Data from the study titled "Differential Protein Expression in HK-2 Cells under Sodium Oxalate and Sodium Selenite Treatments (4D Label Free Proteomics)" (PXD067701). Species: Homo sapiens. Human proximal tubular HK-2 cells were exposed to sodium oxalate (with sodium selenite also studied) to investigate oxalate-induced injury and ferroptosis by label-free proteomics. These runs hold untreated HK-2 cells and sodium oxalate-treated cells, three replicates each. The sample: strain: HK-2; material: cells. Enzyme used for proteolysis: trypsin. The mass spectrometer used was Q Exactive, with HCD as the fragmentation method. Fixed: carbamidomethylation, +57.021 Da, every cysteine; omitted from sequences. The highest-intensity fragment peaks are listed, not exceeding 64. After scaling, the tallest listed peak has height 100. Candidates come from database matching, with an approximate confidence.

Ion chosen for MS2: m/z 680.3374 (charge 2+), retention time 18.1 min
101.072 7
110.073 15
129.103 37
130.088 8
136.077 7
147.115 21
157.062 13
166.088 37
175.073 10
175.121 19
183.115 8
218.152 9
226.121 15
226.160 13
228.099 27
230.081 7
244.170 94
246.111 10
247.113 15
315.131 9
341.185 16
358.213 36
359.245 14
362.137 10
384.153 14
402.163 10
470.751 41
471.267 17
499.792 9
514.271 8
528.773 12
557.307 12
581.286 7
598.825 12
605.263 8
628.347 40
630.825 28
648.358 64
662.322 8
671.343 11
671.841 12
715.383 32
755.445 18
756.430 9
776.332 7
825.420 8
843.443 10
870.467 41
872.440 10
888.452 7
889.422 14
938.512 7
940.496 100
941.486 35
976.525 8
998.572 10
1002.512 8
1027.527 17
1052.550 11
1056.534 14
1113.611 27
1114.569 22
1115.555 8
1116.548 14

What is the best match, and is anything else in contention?
#1 SSASSPQSPGDALR (almost certain, 99%)

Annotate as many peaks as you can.
y_1 (175.12) | y_3 (359.25) | y_6 (628.35) | y_7 (715.38) | y_8 (843.44) | y_9 (940.50) | y_9 2+ (470.75) | y_10 (1027.53) | y_10 2+ (514.27) | y_11 (1114.57) | b_2 (175.07) | b_3 (246.11) | b_2-H2O (157.06) | b_3-H2O (228.10) | b_4-H2O (315.13) | b_5-H2O (402.16) | imm. Q (101.07)

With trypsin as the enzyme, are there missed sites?
Zero missed sites.

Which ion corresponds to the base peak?
The ion y_9 accounts for m/z 940.496: the last 9 residues (PQSPGDALR), charge 1+.